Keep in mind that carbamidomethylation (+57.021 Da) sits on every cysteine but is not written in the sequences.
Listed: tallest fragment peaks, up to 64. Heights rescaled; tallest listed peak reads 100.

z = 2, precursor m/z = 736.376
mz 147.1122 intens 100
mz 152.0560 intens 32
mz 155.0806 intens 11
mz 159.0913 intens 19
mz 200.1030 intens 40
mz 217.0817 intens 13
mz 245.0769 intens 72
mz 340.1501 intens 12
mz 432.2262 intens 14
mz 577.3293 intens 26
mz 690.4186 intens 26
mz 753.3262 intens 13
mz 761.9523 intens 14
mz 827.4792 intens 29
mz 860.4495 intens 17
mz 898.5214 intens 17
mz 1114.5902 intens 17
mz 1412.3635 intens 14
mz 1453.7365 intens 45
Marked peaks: 147.11 -> y1 | 245.08 -> b2 | 827.48 -> y7 | 577.33 -> y5 | 690.42 -> y6 | 898.52 -> y8 | 1114.59 -> y10 | 217.08 -> a2 | 340.15 -> b3-H2O
Candidates, best first:
1) EDLSEAHIIMSVK [99%]
Theoretical neutral mass: 1470.7388 Da
Observed mass: 1470.737 Da
Residues whose order the peaks leave open: E1-D2, S4-E5, I9-V12

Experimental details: Sample species: Caenorhabditis elegans. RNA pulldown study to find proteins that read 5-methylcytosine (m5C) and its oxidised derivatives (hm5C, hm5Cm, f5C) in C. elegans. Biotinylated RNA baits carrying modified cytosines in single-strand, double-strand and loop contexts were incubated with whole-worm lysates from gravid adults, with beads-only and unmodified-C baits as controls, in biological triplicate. Sample conditions: material: whole worm lysate, RNA bait pulldown; time: gravid adult; medium: NGM plates with E. coli HB101. Proteins were proteolysed with trypsin. Instrument | Q Exactive. Fragment m/z values are singly charged equivalents where a charge could be assigned, and as recorded otherwise.